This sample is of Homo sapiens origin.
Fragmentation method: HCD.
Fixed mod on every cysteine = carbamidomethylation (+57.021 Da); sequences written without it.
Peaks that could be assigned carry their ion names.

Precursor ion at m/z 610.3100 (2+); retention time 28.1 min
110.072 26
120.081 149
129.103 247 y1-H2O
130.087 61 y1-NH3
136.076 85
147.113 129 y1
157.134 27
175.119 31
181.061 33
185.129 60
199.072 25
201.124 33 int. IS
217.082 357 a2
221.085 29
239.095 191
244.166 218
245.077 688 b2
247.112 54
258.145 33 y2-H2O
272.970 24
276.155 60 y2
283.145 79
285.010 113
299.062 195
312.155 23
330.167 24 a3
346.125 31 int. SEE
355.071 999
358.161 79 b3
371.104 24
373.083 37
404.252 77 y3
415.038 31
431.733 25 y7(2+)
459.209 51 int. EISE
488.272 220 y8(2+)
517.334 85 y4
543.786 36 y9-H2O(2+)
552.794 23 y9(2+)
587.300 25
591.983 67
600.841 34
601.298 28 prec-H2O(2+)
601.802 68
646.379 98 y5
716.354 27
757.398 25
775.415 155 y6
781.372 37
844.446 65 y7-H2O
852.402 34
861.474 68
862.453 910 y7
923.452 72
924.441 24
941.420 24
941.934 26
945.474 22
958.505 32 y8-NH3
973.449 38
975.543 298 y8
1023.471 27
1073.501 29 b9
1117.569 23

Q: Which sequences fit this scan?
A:
1) DEISEELKEK (99%)

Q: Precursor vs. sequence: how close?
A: The expected m/z is 610.3063, making the error +6.1 ppm.

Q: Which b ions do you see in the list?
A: b2, b3 and b9.